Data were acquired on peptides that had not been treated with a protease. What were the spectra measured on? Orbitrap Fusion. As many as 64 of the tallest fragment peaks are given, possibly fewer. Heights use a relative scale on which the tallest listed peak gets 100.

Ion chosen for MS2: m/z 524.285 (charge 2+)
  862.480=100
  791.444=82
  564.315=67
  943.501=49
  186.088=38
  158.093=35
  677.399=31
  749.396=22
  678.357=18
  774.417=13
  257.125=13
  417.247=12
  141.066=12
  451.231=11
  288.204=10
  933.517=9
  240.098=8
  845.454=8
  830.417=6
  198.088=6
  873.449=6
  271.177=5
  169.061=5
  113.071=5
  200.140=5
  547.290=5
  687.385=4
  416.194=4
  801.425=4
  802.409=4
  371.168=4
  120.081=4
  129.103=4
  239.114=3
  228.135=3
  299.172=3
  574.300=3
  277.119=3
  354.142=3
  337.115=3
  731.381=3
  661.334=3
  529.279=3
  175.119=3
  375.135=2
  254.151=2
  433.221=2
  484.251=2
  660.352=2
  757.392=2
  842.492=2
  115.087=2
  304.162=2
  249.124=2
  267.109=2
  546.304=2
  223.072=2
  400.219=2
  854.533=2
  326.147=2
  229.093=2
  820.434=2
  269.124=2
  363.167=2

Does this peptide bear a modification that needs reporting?
No, there is none to report.

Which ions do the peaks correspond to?
y2+ = 288.204 | y3+ = 417.247 | y4+ = 564.315 | y5+ = 677.399 | y6+ = 791.444 | y7+ = 862.480 | y8+ = 933.517 | b2+ = 186.088 | b3+ = 257.125 | b4+ = 371.168 | b5+ = 484.251 | y2-NH3+ = 271.177 | y3-NH3+ = 400.219 | y4-H2O+ = 546.304 | y4-NH3+ = 547.290 | y6-NH3+ = 774.417 | y7-NH3+ = 845.454 | b2-NH3+ = 169.061 | b3-H2O+ = 239.114 | b3-NH3+ = 240.098 | b4-NH3+ = 354.142 | a2+ = 158.093 | internal NI-CO = 200.140 | internal NI = 228.135 | internal FE-CO = 249.124 | internal FE = 277.119 | internal ANI = 299.172 | internal FER = 433.221 | imm(F) = 120.081

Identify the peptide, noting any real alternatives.
* NAANIFERL: 0.99

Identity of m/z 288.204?
m/z 288.204 is labelled y2+, which refers to the last 2 residues (RL), charge 1+.

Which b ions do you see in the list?
b2, b3, b4 and b5.